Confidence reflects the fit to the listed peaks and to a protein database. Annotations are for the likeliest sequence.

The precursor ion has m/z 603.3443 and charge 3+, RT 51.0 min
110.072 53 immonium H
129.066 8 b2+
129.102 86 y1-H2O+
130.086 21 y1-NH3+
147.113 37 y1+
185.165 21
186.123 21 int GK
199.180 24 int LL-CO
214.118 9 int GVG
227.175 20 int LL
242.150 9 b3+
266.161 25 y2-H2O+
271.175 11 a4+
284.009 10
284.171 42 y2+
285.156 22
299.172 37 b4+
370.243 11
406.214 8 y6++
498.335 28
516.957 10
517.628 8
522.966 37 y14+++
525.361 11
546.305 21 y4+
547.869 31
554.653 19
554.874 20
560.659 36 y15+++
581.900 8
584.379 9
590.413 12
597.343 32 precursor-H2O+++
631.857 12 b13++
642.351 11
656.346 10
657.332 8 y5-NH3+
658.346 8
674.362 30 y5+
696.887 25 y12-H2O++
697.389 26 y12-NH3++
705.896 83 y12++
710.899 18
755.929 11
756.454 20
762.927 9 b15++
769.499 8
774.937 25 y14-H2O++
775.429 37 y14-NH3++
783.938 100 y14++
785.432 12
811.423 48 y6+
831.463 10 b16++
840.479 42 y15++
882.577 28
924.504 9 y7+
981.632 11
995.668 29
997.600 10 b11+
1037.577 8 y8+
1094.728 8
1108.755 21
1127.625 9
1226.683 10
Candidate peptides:
* GAIGVGKTSLLHQYVHK (near certain)
PTMs: none | Theoretical neutral mass: 1807.0105 Da | Precursor mass error: +0.3 ppm | Intensity explained: 70% | From protein: Ras-related protein Rab-7b (RAB7B, Q96AH8) | Protein positions: 15-31 | Taxon: Homo sapiens | Precursor neutral mass: 1807.011 Da | Residues the ladder does not order: G1-A2, G6-S9, Y14-V15

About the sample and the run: Sample from Homo sapiens. Fragmentation used: HCD.